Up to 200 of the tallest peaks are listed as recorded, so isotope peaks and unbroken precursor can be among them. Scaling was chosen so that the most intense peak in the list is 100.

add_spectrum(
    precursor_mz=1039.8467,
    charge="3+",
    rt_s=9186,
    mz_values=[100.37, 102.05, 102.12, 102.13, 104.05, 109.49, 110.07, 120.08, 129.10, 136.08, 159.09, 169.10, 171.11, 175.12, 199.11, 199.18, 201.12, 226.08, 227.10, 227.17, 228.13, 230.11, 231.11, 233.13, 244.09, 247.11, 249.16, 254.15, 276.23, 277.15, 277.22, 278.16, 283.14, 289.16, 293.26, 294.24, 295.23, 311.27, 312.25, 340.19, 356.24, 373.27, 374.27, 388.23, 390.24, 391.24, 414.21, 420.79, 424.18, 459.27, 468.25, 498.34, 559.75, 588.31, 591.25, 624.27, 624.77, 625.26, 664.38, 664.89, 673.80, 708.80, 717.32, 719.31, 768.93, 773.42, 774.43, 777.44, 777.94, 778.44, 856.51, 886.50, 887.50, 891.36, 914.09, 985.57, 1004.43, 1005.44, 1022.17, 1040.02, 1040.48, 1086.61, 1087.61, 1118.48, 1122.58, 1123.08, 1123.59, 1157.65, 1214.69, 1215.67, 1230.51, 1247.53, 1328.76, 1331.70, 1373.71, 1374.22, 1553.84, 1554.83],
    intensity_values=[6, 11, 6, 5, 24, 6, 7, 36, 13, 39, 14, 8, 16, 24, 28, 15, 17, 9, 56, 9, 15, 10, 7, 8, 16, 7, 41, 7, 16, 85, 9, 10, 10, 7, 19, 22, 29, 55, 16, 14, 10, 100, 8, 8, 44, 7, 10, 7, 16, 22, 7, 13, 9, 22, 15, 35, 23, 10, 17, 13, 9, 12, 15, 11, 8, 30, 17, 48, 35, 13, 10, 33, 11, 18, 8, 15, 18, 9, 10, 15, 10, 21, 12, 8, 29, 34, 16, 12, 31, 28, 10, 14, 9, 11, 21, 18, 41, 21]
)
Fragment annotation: 175.12 (y1 +R), 289.16 (y2 +N), 388.23 (y3 +V), 459.27 (y4 +A), 588.31 (y5 +E), 773.42 (y6 +K(cam)), 886.50 (y7 +I), 985.57 (y8 +V), 1086.61 (y9 +T), 1157.65 (y10 +A), 1214.69 (y11 +G), 664.38 (y12²⁺ +L), 1553.84 (y14 +PE), 777.44 (y14²⁺), 199.11 (b2 +TP), 591.25 (b6), 719.31 (b7 +Q), 891.36 (b9 +GD), 1004.43 (b10 +L), 1118.48 (b11 +N), 1247.53 (b12 +E), 768.93 (y14-NH3²⁺), 1230.51 (b12-NH3), 171.11 (a2), 230.11 (int GAT), 340.19 (int PEL), 102.05 (immonium E), 104.05 (immonium M), 120.08 (immonium F), 664.89 (y12²⁺ isotope), 777.94 (y14²⁺ isotope), 778.44 (y14²⁺ 2nd isotope), 887.50 (y7 isotope), 1005.44 (b10 isotope), 1087.61 (y9 isotope), 1554.83 (y14 isotope)
Peptide candidates:
#1 TPMGGFQGDLNEVSMPELGATVIK(cam)EAVNR (confidence 90%)
Mods: carbamidomethylation on K24; Error: -2.8 ppm; Cleavages seen: 20 of 28; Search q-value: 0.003; Order not fixed by the main ion series: T1-P2, M3-F6, G8-D9, V13-M15, P16-E17

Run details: Proteolysis was carried out with trypsin. The instrument was Q Exactive, and the fragmentation method was HCD.